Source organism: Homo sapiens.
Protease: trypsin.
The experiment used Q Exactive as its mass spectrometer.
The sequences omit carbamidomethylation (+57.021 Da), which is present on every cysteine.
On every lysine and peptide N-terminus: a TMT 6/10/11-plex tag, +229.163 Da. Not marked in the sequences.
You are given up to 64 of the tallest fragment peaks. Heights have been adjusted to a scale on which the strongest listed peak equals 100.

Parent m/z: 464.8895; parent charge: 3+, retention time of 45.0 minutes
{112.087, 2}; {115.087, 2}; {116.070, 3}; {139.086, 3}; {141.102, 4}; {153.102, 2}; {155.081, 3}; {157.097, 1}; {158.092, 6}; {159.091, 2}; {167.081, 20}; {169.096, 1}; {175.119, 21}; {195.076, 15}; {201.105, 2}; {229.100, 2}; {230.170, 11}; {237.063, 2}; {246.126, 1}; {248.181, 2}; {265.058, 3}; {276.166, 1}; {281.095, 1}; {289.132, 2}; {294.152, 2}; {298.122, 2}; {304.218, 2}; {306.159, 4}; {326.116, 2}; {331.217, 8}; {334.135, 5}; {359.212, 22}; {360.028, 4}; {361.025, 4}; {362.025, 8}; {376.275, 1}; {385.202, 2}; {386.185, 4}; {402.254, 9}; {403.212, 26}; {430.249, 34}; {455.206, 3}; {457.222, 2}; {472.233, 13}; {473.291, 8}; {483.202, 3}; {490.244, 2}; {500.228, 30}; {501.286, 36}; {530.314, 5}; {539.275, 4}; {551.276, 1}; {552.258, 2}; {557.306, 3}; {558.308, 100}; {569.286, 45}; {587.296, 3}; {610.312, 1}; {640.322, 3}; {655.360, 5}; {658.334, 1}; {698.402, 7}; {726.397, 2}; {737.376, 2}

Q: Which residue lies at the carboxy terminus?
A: Arginine [R].

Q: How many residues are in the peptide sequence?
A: A total of 11 residues.

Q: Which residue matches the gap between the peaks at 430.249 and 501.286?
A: Spacing 71.037 -> alanine (A), residue mass 71.037.

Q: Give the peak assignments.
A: 175.119 -> y1+ +R, 306.159 -> y2+ +M, 403.212 -> y3+ +P, 334.135 -> y5++ +PS(+79.97), 359.212 -> b1+ +E, 430.249 -> b2+ +A, 501.286 -> b3+ +A, 558.308 -> b4+ +G, 655.360 -> b5+ +P, 726.397 -> b6+ +A, 158.092 -> y1-NH3+, 289.132 -> y2-NH3+, 385.202 -> y3-H2O+, 386.185 -> y3-NH3+, 472.233 -> y4-H3PO4+, 569.286 -> y5-H3PO4+, 640.322 -> y6-H3PO4+, 737.376 -> y7-H3PO4+, 331.217 -> a1+, 402.254 -> a2+, 473.291 -> a3+, 530.314 -> a4+, 698.402 -> a6+, 141.102 -> internal PA-CO, 155.081 -> internal GP, 169.096 -> internal PA, 201.105 -> internal PM-CO, 229.100 -> internal PM, 237.063 -> internal PS(+79.97)-CO, 265.058 -> internal PS(+79.97), 112.087 -> immonium R-NH3, 230.170 -> intact tag

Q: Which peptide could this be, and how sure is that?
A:
  EAAGPAPS(+79.97)PMR | 99%

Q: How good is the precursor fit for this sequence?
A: m/z (calc) = 464.8897; error = -0.3 ppm.

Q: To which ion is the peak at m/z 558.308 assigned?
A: The peak at m/z 558.308 is the ion b4+, which here means the first 4 residues (EAAG), charge 1+.

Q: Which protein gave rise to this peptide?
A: Cell division cycle protein 20 homolog (CDC20, Q12834), residues 34 to 44.

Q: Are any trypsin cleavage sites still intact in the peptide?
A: Missed sites: 0.